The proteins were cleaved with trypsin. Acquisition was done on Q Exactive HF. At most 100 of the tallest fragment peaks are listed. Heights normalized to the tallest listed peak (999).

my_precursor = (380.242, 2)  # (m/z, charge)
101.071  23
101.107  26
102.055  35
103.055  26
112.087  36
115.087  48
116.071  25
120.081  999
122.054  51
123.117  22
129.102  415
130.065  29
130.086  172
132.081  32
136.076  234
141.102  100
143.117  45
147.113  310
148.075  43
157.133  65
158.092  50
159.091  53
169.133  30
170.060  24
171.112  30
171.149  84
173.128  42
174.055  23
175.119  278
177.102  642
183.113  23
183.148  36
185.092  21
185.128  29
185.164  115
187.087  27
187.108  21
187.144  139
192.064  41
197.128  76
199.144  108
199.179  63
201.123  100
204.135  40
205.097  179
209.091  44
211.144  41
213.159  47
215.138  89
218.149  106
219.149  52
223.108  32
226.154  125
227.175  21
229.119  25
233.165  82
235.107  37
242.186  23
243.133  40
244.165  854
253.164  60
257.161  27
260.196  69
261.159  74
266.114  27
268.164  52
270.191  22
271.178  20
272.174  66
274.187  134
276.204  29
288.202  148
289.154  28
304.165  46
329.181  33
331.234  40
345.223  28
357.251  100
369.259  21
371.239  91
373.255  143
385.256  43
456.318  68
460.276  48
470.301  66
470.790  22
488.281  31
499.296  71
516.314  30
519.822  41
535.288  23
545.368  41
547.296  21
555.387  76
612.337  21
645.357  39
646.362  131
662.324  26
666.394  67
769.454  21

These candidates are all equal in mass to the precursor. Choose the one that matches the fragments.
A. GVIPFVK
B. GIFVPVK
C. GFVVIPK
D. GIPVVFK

Option C.

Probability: 90%
Peak identities:
101.107,imm K
120.081,imm F
129.102,y1-H2O+
130.086,y1-NH3+
147.113,y1+
171.149,internal-VV-CO
177.102,a2+
183.148,internal-IP-CO
185.164,internal-VI-CO
187.087,b2-H2O+
199.144,internal-VV
205.097,b2+
211.144,internal-IP
213.159,internal-VI
226.154,y2-H2O+
244.165,y2+
304.165,b3+
357.251,y3+
371.239,p-H2O++
456.318,y4+
516.314,b5+
555.387,y5+